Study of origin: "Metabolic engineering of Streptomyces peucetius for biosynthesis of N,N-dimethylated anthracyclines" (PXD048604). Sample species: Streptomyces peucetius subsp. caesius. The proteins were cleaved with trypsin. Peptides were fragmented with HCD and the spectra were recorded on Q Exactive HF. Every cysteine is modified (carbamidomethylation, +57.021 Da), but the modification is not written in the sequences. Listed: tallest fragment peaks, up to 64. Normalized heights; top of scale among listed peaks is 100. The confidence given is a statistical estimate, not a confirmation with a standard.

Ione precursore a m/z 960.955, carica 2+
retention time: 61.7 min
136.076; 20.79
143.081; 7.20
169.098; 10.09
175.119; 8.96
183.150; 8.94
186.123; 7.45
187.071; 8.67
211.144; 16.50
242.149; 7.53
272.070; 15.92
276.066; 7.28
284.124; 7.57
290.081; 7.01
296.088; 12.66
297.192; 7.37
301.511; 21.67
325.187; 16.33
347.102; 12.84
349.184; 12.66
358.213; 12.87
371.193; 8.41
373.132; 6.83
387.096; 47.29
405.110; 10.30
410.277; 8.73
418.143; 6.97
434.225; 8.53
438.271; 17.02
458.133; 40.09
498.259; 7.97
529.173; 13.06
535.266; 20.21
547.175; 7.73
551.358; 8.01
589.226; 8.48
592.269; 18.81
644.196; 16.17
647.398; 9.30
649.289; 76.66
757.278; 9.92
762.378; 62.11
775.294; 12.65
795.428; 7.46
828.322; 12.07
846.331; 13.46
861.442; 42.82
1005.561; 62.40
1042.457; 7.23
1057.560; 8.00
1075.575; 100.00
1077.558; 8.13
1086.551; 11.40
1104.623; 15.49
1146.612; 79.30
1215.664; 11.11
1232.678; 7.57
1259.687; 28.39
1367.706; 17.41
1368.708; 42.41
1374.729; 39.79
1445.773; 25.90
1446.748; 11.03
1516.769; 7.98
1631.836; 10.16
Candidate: ECDAADLALTVLGGGESSR [firm]
Modifications: only the fixed ones | Bonds covered: 13 of 18 | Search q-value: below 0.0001 | Species: Streptomyces peucetius | Observed mass: 1919.895 Da | Order not fixed by the main ion series: E1-C2, L9-T10, G14-E16
Marked peaks: 143.081 AA internal | 175.119 y1 | 187.071 DA internal | 272.070 b2-H2O | 276.066 CD internal | 290.081 b2 | 347.102 CDA internal | 349.184 y3 | 371.193 AADL internal | 387.096 b3-H2O | 405.110 b3 | 418.143 CDAA internal | 458.133 b4-H2O | 529.173 b5-H2O | 547.175 b5 | 592.269 y6 | 644.196 b6-H2O | 649.289 y7 | 757.278 b7-H2O | 762.378 y8 | 775.294 b7 | 828.322 b8-H2O | 846.331 b8 | 861.442 y9 | 1042.457 b10-H2O | 1057.560 y11-H2O | 1075.575 y11 | 1146.612 y12 | 1259.687 y13 | 1374.729 y14 | 1445.773 y15 | 1631.836 y17